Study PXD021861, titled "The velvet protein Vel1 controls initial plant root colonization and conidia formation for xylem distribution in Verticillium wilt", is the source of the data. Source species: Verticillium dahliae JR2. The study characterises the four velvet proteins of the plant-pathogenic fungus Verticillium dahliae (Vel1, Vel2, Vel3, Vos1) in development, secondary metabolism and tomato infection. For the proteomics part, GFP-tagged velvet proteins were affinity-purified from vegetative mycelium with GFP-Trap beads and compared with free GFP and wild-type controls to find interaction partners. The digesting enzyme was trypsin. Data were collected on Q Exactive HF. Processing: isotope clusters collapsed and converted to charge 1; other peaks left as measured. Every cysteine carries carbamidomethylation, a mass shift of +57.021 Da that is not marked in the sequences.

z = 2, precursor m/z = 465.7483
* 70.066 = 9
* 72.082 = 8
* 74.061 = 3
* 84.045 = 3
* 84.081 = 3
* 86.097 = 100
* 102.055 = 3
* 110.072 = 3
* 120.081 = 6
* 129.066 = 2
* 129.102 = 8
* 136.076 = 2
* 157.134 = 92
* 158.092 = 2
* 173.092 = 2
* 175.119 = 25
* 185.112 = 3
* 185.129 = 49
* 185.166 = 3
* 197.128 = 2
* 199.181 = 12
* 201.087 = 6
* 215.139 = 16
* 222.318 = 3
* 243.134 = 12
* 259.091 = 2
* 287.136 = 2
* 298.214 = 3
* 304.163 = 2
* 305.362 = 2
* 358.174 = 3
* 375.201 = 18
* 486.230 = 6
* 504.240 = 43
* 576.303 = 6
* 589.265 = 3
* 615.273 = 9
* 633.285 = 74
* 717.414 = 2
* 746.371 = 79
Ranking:
#1 ALLEEAER | 99%
Modifications: none | Formula: C39H67N11O15 | Monoisotopic mass: 929.4818 Da | Error: +0.3 ppm | Source protein: Proteasome subunit alpha type (BJF96_g10124, A0A2J8E1K4) | Observed mass: 929.482 Da | Stretches of unproven order: A1-L2
Fragment annotation: 84.045 imm E-18, 86.097 imm L/I, 102.055 imm E, 157.134 a2, 158.092 y1-17, 173.092 int EA-28, 175.119 y1, 185.129 b2, 201.087 int EA, 215.139 int LE-28, 243.134 int LE, 287.136 y2-17, 298.214 b3, 304.163 y2, 358.174 y3-17, 375.201 y3, 486.230 y4-18, 504.240 y4, 615.273 y5-18, 633.285 y5, 746.371 y6